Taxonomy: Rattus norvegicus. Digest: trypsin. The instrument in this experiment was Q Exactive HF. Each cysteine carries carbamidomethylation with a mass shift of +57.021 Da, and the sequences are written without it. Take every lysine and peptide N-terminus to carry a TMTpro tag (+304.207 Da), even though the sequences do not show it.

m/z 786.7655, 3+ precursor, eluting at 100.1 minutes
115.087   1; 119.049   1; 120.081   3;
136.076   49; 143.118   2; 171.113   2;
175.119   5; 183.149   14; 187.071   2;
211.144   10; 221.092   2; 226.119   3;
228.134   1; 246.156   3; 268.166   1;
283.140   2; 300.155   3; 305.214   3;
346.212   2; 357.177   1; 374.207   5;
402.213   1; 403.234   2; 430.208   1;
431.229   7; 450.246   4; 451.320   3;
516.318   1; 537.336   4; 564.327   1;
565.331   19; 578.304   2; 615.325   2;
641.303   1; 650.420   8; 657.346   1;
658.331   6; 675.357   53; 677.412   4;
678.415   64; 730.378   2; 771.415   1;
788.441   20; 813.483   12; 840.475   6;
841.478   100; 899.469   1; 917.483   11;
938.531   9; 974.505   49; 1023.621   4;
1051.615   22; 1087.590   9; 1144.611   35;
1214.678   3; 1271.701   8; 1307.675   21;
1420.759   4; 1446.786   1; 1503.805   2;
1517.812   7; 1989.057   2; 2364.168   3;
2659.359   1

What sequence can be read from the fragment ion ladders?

The precursor, m/z 786.7655 with charge state 3+, has neutral mass 2357.275 Da.

y series, reading in from the C-terminus, initial value water plus a proton (19.018):
y1 175.119: +156.101 = R
y2 246.156: +71.037 = A
y4 450.246: +204.090 = a gap that could be F + G
y5 578.304: +128.058 = Q
y6 675.357: +97.053 = P
y7 788.441: +113.084 = L/I
y8 917.483: +129.042 = E
y9 974.505: +57.022 = G
y10 1087.590: +113.085 = L/I
y11 1144.611: +57.021 = G
y12 1307.675: +163.064 = Y
y13 1420.759: +113.084 = L/I
y14 1517.812: +97.053 = P
Difference between MH+ and the last y ion: 840.47 = an open gap

b series, read from the N-terminus, beginning at a proton (1.007):
b2 565.331: +564.324 = a gap that could be L/I + M(+15.99), or P + Y, after taking off the terminal +304.21
b3 678.415: +113.084 = L/I
b4 841.478: +163.063 = Y
b5 938.531: +97.053 = P
b6 1051.615: +113.084 = L/I
b7 1214.678: +163.063 = Y
b8 1271.701: +57.023 = G

From these steps alone: [gap 564.324]LYPLYGLGELPQ[gap 204.090]AR. Read L as L or I.

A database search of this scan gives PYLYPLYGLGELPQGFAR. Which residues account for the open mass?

Gap 564.324 -> [TMTpro]-PY (564.323)
Gap 204.090 -> GF (204.090)
Calculated mass 2357.274 Da; observed 2357.275 Da.

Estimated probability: 99%
Fragment annotation: imm(F) (120.08), imm(Y) (136.08), internal GL-CO (143.12), internal GL (171.11), y1 (175.12), internal PL-CO (183.15), internal GE (187.07), internal PL (211.14), internal YG (221.09), internal PQ (226.12), internal GLG (228.13), y2 (246.16), internal PQG (283.14), internal LGE (300.16), tag ion (305.21), internal GLGE (357.18), internal LYP (374.21), internal PQGF (430.21), internal PLYG (431.23), y4 (450.25), a2 (537.34), b2 (565.33), y5 (578.30), a3 (650.42), y6-NH3 (658.33), y6 (675.36), b3 (678.42), y7-NH3 (771.42), y7 (788.44), a4 (813.48), b4 (841.48), y8-H2O (899.47), y8 (917.48), b5 (938.53), y9 (974.51), a6 (1023.62), b6 (1051.62), y10 (1087.59), y11 (1144.61), b7 (1214.68), b8 (1271.70), y12 (1307.68), y13 (1420.76), y14 (1517.81)